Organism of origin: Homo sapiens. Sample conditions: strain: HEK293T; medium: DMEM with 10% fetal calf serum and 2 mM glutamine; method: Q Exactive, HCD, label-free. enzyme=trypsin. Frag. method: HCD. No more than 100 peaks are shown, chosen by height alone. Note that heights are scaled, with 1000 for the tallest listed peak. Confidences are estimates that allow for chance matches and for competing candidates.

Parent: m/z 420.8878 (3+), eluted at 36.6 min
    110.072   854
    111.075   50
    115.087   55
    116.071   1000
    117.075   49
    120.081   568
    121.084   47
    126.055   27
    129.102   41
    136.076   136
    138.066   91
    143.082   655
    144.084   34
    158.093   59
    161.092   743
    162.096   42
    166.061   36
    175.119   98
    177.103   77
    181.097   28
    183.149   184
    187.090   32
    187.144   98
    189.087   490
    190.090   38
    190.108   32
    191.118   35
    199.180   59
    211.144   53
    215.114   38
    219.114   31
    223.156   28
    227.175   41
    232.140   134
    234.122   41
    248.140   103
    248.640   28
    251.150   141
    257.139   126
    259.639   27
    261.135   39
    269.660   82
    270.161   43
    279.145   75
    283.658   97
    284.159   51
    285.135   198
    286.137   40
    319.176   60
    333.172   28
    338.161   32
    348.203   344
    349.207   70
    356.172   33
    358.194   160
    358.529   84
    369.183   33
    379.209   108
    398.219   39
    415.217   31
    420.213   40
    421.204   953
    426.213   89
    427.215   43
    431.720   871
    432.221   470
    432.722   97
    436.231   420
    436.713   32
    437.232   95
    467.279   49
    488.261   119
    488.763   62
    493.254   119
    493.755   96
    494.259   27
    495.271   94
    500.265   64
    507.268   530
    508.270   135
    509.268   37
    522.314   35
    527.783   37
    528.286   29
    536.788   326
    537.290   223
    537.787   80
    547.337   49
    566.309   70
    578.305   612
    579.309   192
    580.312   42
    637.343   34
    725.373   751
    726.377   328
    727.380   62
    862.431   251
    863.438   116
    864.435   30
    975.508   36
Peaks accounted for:
mz,ion
175.119,y1 +R
232.140,y2 +G
379.209,y3 +F
190.108,y3 2+
436.231,y4 +G
507.268,y5 +A
578.305,y6 +A
725.373,y7 +F
862.431,y8 +H
431.720,y8 2+
975.508,y9 +L
488.261,y9 2+
536.788,y10 2+ +P
358.194,y10 3+
189.087,b2 +ST
158.093,y1-NH3
215.114,y2-NH3
259.639,b5-H2O 2+
333.172,b6-H2O 2+
161.092,a2
415.217,precursor-NH3 3+
115.087,int AA-CO
143.082,int AA
183.149,int PL-CO
191.118,int FA-CO
211.144,int PL
219.114,int FA
223.156,int LH-CO
251.150,int LH
257.139,int HF-CO
285.135,int HF
348.203,int PLH
356.172,int HFA
398.219,int LHF
495.271,int PLHF
566.309,int PLHFA
637.343,int PLHFAA
110.072,immonium H
120.081,immonium F
111.075,immonium H iso1
121.084,immonium F iso1
144.084,int AA iso1
162.096,a2 iso1
190.090,b2 iso1
286.137,int HF iso1
349.207,int PLH iso1
358.529,y10 3+ iso1
432.221,y8 2+ iso1
432.722,y8 2+ iso2
437.232,y4 iso1
488.763,y9 2+ iso1
508.270,y5 iso1
509.268,y5 iso2
537.290,y10 2+ iso1
537.787,y10 2+ iso2
579.309,y6 iso1
580.312,y6 iso2
726.377,y7 iso1
727.380,y7 iso2
863.438,y8 iso1
864.435,y8 iso2
Best match: STPLHFAAGFGR [99%]
Modifications: none
Elemental formula: C58H85N17O15
Error: +0.4 ppm
Share of listed intensity explained: 74%